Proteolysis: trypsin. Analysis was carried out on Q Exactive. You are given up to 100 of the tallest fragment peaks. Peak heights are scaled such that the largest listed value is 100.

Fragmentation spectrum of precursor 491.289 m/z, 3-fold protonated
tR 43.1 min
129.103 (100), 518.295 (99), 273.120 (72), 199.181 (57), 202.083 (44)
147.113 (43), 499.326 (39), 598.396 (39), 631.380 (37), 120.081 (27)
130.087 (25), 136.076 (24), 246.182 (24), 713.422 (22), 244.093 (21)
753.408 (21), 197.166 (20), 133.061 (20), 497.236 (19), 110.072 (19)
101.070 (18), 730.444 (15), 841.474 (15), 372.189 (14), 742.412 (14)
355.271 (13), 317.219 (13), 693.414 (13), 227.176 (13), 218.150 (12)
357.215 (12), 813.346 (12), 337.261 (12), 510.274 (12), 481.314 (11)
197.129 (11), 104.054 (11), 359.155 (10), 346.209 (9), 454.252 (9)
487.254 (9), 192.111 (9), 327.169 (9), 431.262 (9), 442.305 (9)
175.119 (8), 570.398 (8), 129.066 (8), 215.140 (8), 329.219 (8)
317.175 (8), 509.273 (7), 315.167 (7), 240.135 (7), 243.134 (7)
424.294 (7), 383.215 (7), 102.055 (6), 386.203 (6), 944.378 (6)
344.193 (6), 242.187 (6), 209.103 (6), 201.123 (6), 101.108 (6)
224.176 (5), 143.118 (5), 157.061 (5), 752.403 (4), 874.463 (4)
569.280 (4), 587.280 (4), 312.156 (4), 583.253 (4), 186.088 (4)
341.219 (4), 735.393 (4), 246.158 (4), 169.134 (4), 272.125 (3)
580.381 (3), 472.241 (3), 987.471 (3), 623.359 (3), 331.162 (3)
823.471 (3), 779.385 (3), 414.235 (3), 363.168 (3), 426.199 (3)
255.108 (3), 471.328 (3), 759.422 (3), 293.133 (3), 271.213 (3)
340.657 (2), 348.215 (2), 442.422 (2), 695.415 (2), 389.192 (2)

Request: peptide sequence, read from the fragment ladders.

The precursor ion (m/z 491.289, charge 3+) has a neutral mass of 1470.845 Da.

With water plus a proton (19.018) as the starting point, the y ladder from the C-terminus reads:
y1 147.113: +128.095 = K
y2 246.182: +99.069 = V
y3 317.219: +71.037 = A
y4 431.262: +114.043 = N
y5 518.295: +87.033 = S
y6 631.380: +113.085 = L/I
y8 874.463: +243.083 = a gap (could be D + Q, or E + N, or G + W, in either order)
Taking the last y ion from MH+ leaves 597.39 = an unread stretch

Start at 1.007 (a proton) and follow the b series from the N-terminus:
b2 242.187: +241.180 = a gap (could be K + L/I, in either order)
b3 355.271: +113.084 = L/I
b4 442.305: +87.034 = S
b5 499.326: +57.021 = G
b6 598.396: +99.070 = V
b7 713.422: +115.026 = D
b8 841.474: +128.052 = Q

Sequence with mass gaps: <241.180>LSGVDQLSNAVK. Leu and Ile weigh the same, so both are written L.

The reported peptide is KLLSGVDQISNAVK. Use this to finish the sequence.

Gap 241.180 -> KL (241.179)
Calculated mass 1470.841 Da; observed 1470.845 Da.

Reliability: 0.99
Peaks accounted for: 129.103 [y1-H2O], 518.295 [y5], 273.120 [internal SNA], 147.113 [y1], 499.326 [b5], 598.396 [b6], 631.380 [y6], 130.087 [y1-NH3], 246.182 [y2], 713.422 [b7], 101.070 [Imm-Q], 841.474 [b8], 372.189 [internal SNAV], 742.412 [y7-NH3], 355.271 [b3], 317.219 [y3], 357.215 [b7++], 337.261 [b3-H2O], 481.314 [b5-H2O], 359.155 [internal SGVD], 431.262 [y4], 442.305 [b4], 570.398 [a6], 315.167 [internal ISN], 424.294 [b4-H2O], 386.203 [internal ISNA], 242.187 [b2], 101.108 [a1], 224.176 [b2-H2O], 874.463 [y8], 169.134 [b3-H2O++], 272.125 [internal GVD], 580.381 [b6-H2O], 823.471 [b8-H2O], 414.235 [y4-NH3], 255.108 [internal SNA-H2O], 471.328 [a5], 695.415 [b7-H2O]